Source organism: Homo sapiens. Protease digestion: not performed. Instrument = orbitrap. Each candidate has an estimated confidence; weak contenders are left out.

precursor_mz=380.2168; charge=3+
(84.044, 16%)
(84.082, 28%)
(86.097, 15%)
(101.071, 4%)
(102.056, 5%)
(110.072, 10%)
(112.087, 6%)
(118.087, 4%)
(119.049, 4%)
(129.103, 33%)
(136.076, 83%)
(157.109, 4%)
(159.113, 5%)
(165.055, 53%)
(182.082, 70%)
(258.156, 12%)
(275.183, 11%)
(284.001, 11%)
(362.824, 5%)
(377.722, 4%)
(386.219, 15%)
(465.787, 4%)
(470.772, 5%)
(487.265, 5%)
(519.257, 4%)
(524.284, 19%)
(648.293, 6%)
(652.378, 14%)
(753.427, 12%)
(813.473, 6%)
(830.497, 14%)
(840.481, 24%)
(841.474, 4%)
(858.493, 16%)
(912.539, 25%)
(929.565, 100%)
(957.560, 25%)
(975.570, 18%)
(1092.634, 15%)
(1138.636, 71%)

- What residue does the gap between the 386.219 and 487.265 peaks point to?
  The gap is 101.046, which matches threonine (T), residue mass 101.048.

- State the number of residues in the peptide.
  Number of residues: 9.

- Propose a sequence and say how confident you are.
  - RTQTKRSVY [99%]

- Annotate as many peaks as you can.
  y1 +Y: 182.08
y4 +RSV: 524.28
y5 +K: 652.38
y6 +T: 753.43
b2 +RT: 258.16
b3 +Q: 386.22
b4 +T: 487.27
b7 +KRS: 858.49
b8 +V: 957.56
b6-NH3++: 377.72
b7-H2O: 840.48
b7-NH3: 841.47
b8-NH3++: 470.77
a7: 830.50
a8: 929.57
precursor: 1138.64
imm Q-NH3: 84.04
imm K-NH3: 84.08
imm Q: 101.07
imm R-NH3: 112.09
imm Y: 136.08

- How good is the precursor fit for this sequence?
  The error is +2.7 ppm relative to the theoretical m/z of 380.2158.

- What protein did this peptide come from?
  Protein AATF (AATF, Q9NY61), residues 409 to 417.

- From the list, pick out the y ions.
  y1, y4, y5 and y6.